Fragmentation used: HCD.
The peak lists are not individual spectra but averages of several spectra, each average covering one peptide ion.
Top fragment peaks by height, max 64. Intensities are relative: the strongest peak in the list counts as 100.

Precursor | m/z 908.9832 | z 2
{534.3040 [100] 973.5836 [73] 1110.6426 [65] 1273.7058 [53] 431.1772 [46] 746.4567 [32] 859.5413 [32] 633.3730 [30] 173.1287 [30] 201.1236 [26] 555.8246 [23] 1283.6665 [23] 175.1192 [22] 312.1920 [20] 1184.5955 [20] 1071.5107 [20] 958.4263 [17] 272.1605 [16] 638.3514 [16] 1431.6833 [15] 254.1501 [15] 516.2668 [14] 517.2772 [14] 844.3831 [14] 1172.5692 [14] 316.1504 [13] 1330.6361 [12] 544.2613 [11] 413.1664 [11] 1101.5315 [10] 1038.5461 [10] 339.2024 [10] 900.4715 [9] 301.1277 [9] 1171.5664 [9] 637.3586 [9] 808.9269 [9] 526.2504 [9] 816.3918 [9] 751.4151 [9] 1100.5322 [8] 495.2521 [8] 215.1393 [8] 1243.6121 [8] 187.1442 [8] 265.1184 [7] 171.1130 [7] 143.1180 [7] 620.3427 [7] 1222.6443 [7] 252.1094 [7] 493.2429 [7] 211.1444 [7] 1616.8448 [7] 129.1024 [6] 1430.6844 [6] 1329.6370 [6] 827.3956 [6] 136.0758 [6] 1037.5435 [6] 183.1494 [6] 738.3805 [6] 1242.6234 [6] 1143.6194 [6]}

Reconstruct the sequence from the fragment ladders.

Neutral mass 1815.952 Da (precursor m/z 908.9832, 2+).

y series, read from the C-terminus, starting from water plus a proton (19.018):
y1 175.1192: +156.1014 = R
y? 534.3040: +359.1848 = an unread stretch
y? 633.3730: +99.0690 = V
y? 746.4567: +113.0837 = L/I
y? 859.5413: +113.0846 = L/I
y? 973.5836: +114.0423 = N
y? 1110.6426: +137.0590 = H
y? 1273.7058: +163.0632 = Y
y? 1616.8448: +343.1390 = an unread stretch
From the last y ion up to MH+: 200.11 = perhaps L/I + S, or T + V (order unknown)

With a proton (1.007) as the starting point, the b ladder from the N-terminus reads:
b2 201.1236: +200.1163 = perhaps L/I + S, or T + V (order unknown)
b3 316.1504: +115.0268 = D
b4 431.1772: +115.0268 = D
b5 544.2613: +113.0841 = L/I
b7 844.3831: +300.1218 = perhaps H + Y, or N + W (order unknown)
b8 958.4263: +114.0432 = N
b9 1071.5107: +113.0844 = L/I
b10 1184.5955: +113.0848 = L/I
b11 1283.6665: +99.0710 = V

That gives <gap 200.1163>DDLYHNLLV<gap 359.1848>R; these steps do not settle the rest. L = Leu or Ile.

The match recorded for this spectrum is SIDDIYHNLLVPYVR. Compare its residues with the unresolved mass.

SI accounts for the 200.1163 gap (calc. 200.116).
PYV accounts for the 359.1848 gap (calc. 359.185).
Calculated mass 1815.952 Da; observed 1815.952 Da.

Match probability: 99%
Annotation:
| m/z | ion |
|---|---|
| 175.12 | y1 |
| 534.30 | y4 |
| 633.37 | y5 |
| 746.46 | y6 |
| 859.54 | y7 |
| 973.58 | y8 |
| 1110.64 | y9 |
| 555.82 | y9++ |
| 1273.71 | y10 |
| 637.36 | y10++ |
| 751.42 | y12++ |
| 1616.84 | y13 |
| 808.93 | y13++ |
| 201.12 | b2 |
| 316.15 | b3 |
| 431.18 | b4 |
| 544.26 | b5 |
| 844.38 | b7 |
| 958.43 | b8 |
| 1071.51 | b9 |
| 1184.60 | b10 |
| 1283.67 | b11 |
| 517.28 | y4-NH3 |
| 413.17 | b4-H2O |
| 526.25 | b5-H2O |
| 173.13 | a2 |
| 516.27 | a5 |
| 816.39 | a7 |
| 900.47 | p-NH3++ |
| 252.11 | int(HN) |
| 301.13 | int(YH) |
| 136.08 | imm. Y |